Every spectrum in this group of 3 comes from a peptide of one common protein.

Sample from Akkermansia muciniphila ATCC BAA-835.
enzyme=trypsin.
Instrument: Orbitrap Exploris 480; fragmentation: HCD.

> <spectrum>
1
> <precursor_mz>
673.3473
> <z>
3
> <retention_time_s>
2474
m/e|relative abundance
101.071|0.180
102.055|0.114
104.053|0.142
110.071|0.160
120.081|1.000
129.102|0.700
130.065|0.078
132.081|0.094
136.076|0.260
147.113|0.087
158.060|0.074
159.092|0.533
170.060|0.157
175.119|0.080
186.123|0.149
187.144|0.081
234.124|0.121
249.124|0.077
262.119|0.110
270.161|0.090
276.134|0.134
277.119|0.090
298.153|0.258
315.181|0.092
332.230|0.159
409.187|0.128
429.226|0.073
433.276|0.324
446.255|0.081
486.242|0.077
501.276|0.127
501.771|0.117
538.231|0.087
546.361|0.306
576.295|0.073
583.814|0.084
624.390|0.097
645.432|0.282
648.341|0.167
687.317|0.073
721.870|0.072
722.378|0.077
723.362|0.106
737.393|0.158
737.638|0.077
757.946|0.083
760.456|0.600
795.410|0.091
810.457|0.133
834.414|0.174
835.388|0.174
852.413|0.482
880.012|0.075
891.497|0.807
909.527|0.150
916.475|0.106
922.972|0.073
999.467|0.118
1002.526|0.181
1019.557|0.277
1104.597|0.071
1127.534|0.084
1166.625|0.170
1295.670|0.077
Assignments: 147.113 is y1 | 332.230 is y3 | 433.276 is y4 | 546.361 is y5 | 645.432 is y6 | 760.456 is y7 | 891.497 is y8 | 446.255 is y8^2+ | 1019.557 is y9 | 1166.625 is y10 | 583.814 is y10^2+ | 1295.670 is y11 | 648.341 is y11^2+ | 721.870 is y12^2+ | 795.410 is y13^2+ | 916.475 is y15^2+ | 315.181 is b2 | 429.226 is b3 | 576.295 is b4 | 723.362 is b5 | 852.413 is b6 | 999.467 is b7 | 1127.534 is b8 | 129.102 is y1-H2O | 1002.526 is y9-NH3 | 501.276 is y9-H2O^2+ | 501.771 is y9-NH3^2+ | 298.153 is b2-NH3 | 835.388 is b6-NH3 | 186.123 is internal GK | 234.124 is internal NF-CO | 249.124 is internal FE-CO | 262.119 is internal NF | 276.134 is internal FQ | 277.119 is internal FE | 409.187 is internal NFF | 538.231 is internal NFFE | 101.071 is immonium Q | 102.055 is immonium E | 104.053 is immonium M | 120.081 is immonium F | 159.092 is immonium W | 722.378 is y12^2+ M+1
Sequence: WKNFFEFQMDVLTGKK - almost certain

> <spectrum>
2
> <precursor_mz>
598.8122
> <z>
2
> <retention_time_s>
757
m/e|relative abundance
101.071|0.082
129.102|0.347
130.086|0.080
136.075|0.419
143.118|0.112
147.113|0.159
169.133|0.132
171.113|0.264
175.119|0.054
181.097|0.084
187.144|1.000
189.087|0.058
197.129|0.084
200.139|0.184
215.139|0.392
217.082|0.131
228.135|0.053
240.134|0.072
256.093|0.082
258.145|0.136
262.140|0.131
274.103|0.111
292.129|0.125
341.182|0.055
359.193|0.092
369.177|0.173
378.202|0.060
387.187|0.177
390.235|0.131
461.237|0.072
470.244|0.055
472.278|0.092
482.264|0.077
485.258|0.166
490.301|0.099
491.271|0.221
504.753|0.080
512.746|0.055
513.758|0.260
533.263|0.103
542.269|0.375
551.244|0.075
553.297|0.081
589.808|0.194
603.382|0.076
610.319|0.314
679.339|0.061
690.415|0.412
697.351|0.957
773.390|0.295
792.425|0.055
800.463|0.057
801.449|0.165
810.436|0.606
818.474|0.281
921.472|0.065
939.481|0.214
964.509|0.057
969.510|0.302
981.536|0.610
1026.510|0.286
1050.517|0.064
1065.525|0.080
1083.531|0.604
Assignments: 147.113 is y1 | 262.140 is y2 | 390.235 is y3 | 553.297 is y4 | 610.319 is y5 | 697.351 is y6 | 810.436 is y7 | 939.481 is y8 | 470.244 is y8^2+ | 1026.510 is y9 | 513.758 is y9^2+ | 1083.531 is y10 | 542.269 is y10^2+ | 171.113 is b2 | 258.145 is b3 | 387.187 is b4 | 1050.517 is b10 | 129.102 is y1-H2O | 130.086 is y1-NH3 | 679.339 is y6-H2O | 792.425 is y7-H2O | 921.472 is y8-H2O | 461.237 is y8-H2O^2+ | 504.753 is y9-H2O^2+ | 1065.525 is y10-H2O | 533.263 is y10-H2O^2+ | 240.134 is b3-H2O | 369.177 is b4-H2O | 482.264 is b5-H2O | 143.118 is a2 | 359.193 is a4 | 589.808 is precursor-H2O^2+ | 189.087 is internal SE-CO | 217.082 is internal SE | 256.093 is internal GSE-H2O | 274.103 is internal GSE | 136.075 is immonium Y
Sequence: LGSELSGYKDK - almost certain
Probably co-isolated: TLYQSINTKK/2 at m/z 598.34, with 215.139 is b2 | 378.202 is b3 | 490.301 is y4 | 603.382 is y5 | 690.415 is y6 | 818.474 is y7 | 981.536 is y8

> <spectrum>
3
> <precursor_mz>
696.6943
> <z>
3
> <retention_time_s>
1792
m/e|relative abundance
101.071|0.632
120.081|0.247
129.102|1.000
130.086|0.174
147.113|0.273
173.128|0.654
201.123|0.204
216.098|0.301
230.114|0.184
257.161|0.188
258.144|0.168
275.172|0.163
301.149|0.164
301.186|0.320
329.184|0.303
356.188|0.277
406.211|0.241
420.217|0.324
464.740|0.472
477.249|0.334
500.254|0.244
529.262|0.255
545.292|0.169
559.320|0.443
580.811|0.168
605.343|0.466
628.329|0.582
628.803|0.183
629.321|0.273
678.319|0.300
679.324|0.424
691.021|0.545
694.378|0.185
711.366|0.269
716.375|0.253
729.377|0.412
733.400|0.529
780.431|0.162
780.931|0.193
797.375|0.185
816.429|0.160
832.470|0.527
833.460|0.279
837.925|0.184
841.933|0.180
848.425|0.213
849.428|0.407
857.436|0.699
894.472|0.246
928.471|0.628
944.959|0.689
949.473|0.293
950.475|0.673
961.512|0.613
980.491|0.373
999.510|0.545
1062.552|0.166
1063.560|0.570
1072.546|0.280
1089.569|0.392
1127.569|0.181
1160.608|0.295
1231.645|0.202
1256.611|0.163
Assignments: 147.113 is y1 | 275.172 is y2 | 406.211 is y3 | 477.249 is y4 | 605.343 is y5 | 733.400 is y6 | 832.470 is y7 | 961.512 is y8 | 1089.569 is y9 | 545.292 is y9^2+ | 1160.608 is y10 | 580.811 is y10^2+ | 1231.645 is y11 | 837.925 is y15^2+ | 894.472 is y16^2+ | 980.491 is y18^2+ | 301.149 is b3 | 529.262 is b5 | 628.329 is b6 | 729.377 is b7 | 857.436 is b8 | 928.471 is b9 | 464.740 is b9^2+ | 999.510 is b10 | 500.254 is b10^2+ | 1127.569 is b11 | 1256.611 is b12 | 628.803 is b12^2+ | 841.933 is b16^2+ | 129.102 is y1-H2O | 130.086 is y1-NH3 | 257.161 is y2-H2O | 258.144 is y2-NH3 | 716.375 is y6-NH3 | 1072.546 is y9-NH3 | 711.366 is b7-H2O | 356.188 is b7-H2O^2+ | 420.217 is b8-H2O^2+ | 691.021 is precursor-NH3^3+ | 173.128 is internal VT-CO | 201.123 is internal VT | 230.114 is internal TQ | 329.184 is internal VTQ | 101.071 is immonium Q
Sequence: KGDIDVTQAAQEVQKAMQK - almost certain

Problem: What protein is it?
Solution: Alpha-N-acetylglucosaminidase (Amuc_1220, B2URG0).

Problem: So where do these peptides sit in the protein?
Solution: KGDIDVTQAAQEVQKAMQK (313-331), LGSELSGYKDK (408-418), WKNFFEFQMDVLTGKK (666-681).

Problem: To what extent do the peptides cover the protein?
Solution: The coverage comes to 46 of 852 residues, or 5%.